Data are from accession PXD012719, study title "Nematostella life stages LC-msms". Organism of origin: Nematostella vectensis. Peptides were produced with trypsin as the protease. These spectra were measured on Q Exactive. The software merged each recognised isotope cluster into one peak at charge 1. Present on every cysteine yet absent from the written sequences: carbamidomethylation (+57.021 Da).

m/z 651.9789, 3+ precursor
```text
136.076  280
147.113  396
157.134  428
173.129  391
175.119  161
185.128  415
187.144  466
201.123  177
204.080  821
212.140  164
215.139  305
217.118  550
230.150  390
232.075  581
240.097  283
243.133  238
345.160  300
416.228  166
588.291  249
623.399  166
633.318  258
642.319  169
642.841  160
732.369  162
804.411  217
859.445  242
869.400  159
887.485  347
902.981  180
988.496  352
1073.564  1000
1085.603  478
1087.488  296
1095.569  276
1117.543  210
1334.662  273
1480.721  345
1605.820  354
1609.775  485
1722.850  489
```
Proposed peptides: {"CALEEQQTSDVKEAFAK": "90%"}
Precursor error: -0.0 ppm
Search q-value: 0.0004
Neutral mass: 1952.915 Da
Residues the ladder does not order: C1-A2, E5-Q7, T8-A16
Assigned peaks:
ion	m/z
a2	204.080
b2	232.075
y15	1722.850
y14	1609.775
y1	147.113
y13	1480.721
b3	345.160
y10	1095.569
y12-NH3	1334.662
y2-NH3	201.123